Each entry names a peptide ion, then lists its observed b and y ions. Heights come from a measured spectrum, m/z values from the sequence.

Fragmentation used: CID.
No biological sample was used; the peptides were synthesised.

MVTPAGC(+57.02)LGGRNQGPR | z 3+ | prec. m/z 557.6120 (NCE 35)
175.119 1 y_1
229.130 1 y_4++
231.116 9 b_2
272.172 1 y_2
286.151 1 y_5++
329.193 2 y_3
332.164 14 b_3
364.202 1 y_6++
421.223 1 y_8++
429.217 1 b_4
457.252 2 y_4
477.765 1 y_9++
500.254 2 b_5
550.771 9 b_11++
571.295 1 y_5
586.291 4 y_11++
621.810 10 y_12++
670.336 78 y_13++
671.821 3 b_13++
700.332 1 b_14++
717.306 1 b_7
720.860 100 y_14++
727.396 3 y_6
748.858 1 b_15++
770.394 11 y_15++
784.417 1 y_7
830.390 1 b_8
841.439 1 y_8
887.411 1 b_9
944.433 3 b_10

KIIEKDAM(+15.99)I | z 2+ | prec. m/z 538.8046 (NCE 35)
242.186 9 b_2
279.137 3 y_2
297.152 1 y_5++
350.174 6 y_3
355.270 10 b_3
361.673 1 y_6++
364.221 1 b_6++
399.740 1 b_7++
418.215 1 y_7++
465.201 4 y_4
473.257 16 b_8++
474.757 2 y_8++
484.313 9 b_4
593.296 12 y_5
612.408 8 b_5
722.339 27 y_6
727.435 9 b_6
798.472 8 b_7
835.423 100 y_7
945.507 1 b_8
948.507 59 y_8

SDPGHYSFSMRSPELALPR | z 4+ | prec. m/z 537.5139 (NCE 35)
175.119 22 y_1
193.132 2 y_3++
203.066 80 b_2
228.650 3 y_4++
272.172 34 y_2
285.192 15 y_5++
300.119 1 b_3
329.135 4 b_6++
349.713 3 y_6++
372.651 10 b_7++
385.256 41 y_3
419.564 20 y_11+++
441.756 1 y_8++
446.185 44 b_8++
451.528 3 b_12+++
456.293 52 y_4
468.587 13 y_12+++
483.879 4 b_13+++
489.701 39 b_9++
494.199 8 b_5
497.598 5 y_13+++
526.893 30 b_14+++
551.952 8 y_14+++
569.377 14 y_5
585.327 29 y_10++
588.267 30 b_16+++
597.638 14 y_15+++
616.646 17 y_16+++
625.961 5 b_17+++
628.843 45 y_11++
633.272 5 b_11++
657.263 7 b_6
658.312 5 b_18+++
676.788 7 b_12++
687.339 14 y_18+++
702.377 20 y_12++
725.314 2 b_13++
744.295 6 b_7
745.893 16 y_13++
789.836 100 b_14++
795.472 1 y_7
827.424 3 y_14++
846.378 47 b_15++
881.896 32 b_16++
882.504 32 y_8
891.363 6 b_8
895.954 1 y_15++
924.465 1 y_16++
938.438 1 b_17++
978.395 1 b_9
1038.605 1 y_9

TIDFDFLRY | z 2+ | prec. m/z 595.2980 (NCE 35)
182.081 2 y_1
215.139 17 b_2
330.166 11 b_3
338.182 12 y_2
357.184 1 y_5++
430.719 1 y_6++
451.266 7 y_3
477.234 5 b_4
488.232 1 y_7++
504.761 35 b_8++
544.774 1 y_8++
598.335 3 y_4
713.362 17 y_5
739.330 2 b_6
852.414 3 b_7
860.430 16 y_6
975.457 100 y_7
1008.515 12 b_8
1088.541 1 y_8

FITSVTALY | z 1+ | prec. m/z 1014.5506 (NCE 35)
295.165 1 y_2
362.207 3 b_3
366.202 1 y_3
449.239 1 b_4
467.250 2 y_4
548.308 7 b_5
566.318 3 y_5
649.356 9 b_6
653.350 2 y_6
720.393 46 b_7
754.398 4 y_7
833.477 100 b_8
867.482 1 y_8

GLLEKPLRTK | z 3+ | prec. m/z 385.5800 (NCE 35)
147.113 1 y_1
171.113 7 b_2
248.160 1 y_2
259.176 1 y_4++
271.171 1 b_5++
284.197 1 b_3
307.703 2 y_5++
319.697 1 b_6++
371.750 8 y_6++
376.239 1 b_7++
404.262 1 y_3
413.239 1 b_4
436.272 15 y_7++
454.290 1 b_8++
492.814 100 y_8++
504.814 1 b_9++
517.346 1 y_4
541.334 1 b_5
549.356 1 y_9++
614.398 4 y_5
638.387 1 b_6
742.493 1 y_6
871.536 1 y_7